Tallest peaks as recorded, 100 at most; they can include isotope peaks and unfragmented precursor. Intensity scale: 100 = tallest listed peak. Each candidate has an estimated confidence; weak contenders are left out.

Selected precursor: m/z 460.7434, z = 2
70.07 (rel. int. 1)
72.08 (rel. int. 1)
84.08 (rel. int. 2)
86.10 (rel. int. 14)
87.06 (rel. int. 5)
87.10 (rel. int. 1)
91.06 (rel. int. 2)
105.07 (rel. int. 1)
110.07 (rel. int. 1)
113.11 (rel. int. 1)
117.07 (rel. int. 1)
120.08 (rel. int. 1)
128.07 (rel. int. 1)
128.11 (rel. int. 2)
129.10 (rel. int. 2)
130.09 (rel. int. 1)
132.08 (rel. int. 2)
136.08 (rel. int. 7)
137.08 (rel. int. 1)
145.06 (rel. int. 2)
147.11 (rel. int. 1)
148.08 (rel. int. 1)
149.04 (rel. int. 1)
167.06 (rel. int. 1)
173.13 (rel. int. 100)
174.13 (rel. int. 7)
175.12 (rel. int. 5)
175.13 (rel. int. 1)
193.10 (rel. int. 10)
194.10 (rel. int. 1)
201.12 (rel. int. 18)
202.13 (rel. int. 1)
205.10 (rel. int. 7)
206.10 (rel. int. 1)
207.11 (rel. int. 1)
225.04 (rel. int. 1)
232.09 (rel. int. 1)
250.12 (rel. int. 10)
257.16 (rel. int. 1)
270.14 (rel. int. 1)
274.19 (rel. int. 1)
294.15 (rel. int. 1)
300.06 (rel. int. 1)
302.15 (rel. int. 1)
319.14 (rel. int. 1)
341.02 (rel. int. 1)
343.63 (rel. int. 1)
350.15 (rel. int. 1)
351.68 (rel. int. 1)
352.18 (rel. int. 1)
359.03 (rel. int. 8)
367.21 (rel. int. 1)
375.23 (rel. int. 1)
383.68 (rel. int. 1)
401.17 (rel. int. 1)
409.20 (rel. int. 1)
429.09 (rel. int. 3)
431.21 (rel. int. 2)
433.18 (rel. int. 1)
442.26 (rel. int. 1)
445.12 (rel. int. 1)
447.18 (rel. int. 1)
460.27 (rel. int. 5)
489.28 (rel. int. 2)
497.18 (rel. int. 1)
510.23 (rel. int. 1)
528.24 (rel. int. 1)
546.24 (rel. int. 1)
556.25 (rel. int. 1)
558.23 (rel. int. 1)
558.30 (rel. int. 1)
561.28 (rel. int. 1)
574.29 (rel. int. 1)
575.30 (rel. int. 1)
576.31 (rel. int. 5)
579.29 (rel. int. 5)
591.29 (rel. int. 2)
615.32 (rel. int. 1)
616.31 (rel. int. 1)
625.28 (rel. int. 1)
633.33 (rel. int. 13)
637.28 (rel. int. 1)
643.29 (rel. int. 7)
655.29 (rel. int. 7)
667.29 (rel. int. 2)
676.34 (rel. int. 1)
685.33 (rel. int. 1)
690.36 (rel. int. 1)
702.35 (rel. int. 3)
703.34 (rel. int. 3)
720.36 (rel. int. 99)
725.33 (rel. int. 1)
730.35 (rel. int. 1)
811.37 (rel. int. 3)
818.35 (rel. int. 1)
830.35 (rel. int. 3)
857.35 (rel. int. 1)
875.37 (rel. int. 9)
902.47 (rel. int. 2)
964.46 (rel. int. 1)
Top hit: SISGSNTVR, confident, 99%
Mods: none
Mass error: -0.1 ppm
Share of listed intensity explained: 68%
Bond coverage: 7 of 8
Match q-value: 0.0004
Taxon: Flavobacterium johnsoniae
Marked peaks: 72.08 imm. V; 86.10 imm. L/I; 87.06 imm. N; 87.10 imm. L/I+i; 117.07 SG-CO internal; 145.06 SG internal; 173.13 a2; 174.13 a2+i; 175.12 y1; 201.12 b2; 202.13 b2+i; 232.09 SGS internal; 257.16 y2-NH3; 274.19 y2; 351.68 y7-H2O²⁺; 352.18 y7-NH3²⁺; 375.23 y3; 489.28 y4; 528.24 b6-H2O; 558.30 y5-H2O; 576.31 y5; 615.32 y6-H2O; 616.31 y6-NH3; 633.33 y6; 702.35 y7-H2O; 703.34 y7-NH3; 720.36 y7

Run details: Species: Flavobacterium johnsoniae. The peptides come from proteins digested with trypsin. MS/MS acquired on Q Exactive Plus. Fragment peaks have been charge-reduced to 1+ wherever their charge could be determined.